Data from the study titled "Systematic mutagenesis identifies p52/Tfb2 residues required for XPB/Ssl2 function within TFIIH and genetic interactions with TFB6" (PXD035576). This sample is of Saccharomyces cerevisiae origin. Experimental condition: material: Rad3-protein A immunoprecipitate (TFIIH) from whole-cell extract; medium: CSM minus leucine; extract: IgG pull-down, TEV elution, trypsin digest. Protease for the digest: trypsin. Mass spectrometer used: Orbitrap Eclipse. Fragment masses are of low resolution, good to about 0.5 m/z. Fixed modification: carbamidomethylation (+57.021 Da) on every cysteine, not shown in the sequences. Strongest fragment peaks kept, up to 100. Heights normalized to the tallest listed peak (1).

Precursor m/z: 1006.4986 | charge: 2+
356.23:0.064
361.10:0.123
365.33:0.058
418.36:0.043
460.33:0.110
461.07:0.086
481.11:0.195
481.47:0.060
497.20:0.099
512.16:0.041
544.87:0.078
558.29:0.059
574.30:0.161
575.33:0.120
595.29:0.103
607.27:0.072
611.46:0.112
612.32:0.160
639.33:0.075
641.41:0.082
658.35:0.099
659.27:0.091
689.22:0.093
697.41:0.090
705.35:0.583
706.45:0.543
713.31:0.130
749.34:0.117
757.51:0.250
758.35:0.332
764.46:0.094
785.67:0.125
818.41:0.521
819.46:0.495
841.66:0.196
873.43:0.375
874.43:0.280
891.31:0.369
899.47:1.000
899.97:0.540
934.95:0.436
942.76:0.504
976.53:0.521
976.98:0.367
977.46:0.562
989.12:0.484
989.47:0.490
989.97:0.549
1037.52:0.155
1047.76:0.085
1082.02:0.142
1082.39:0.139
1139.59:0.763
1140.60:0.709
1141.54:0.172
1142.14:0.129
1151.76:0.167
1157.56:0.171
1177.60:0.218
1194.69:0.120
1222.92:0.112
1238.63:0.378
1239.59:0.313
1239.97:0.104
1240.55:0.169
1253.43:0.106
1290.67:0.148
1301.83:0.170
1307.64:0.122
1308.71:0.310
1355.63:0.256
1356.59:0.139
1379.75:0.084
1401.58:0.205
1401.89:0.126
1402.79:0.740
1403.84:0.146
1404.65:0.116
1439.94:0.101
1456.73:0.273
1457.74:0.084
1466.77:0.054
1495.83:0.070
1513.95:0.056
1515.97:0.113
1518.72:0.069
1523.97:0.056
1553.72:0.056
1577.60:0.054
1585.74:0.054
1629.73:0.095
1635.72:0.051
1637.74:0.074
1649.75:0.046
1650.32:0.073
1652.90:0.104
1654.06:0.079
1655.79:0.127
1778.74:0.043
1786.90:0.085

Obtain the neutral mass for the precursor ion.
2010.983 Da, where the mass equals 2 times (m/z − 1.00728).

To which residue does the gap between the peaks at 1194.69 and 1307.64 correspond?
Taking the difference yields 112.95, in agreement with leucine or isoleucine (L/I), residue mass 113.08.

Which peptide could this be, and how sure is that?
  SGAPANLYVYSAIMNVGER 99%

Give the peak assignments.
mz,ion
356.23,a5+
361.10,y3+
460.33,y4+
574.30,y5+
611.46,b7+
705.35,y6+
758.35,y13++
818.41,y7+
873.43,b9+
934.95,y17++
976.53,y9+
1139.59,y10+
1177.60,b12-NH3+
1194.69,b12+
1238.63,y11+
1239.59,y11+ isotope
1290.67,b13-NH3+
1307.64,b13+
1401.58,y12+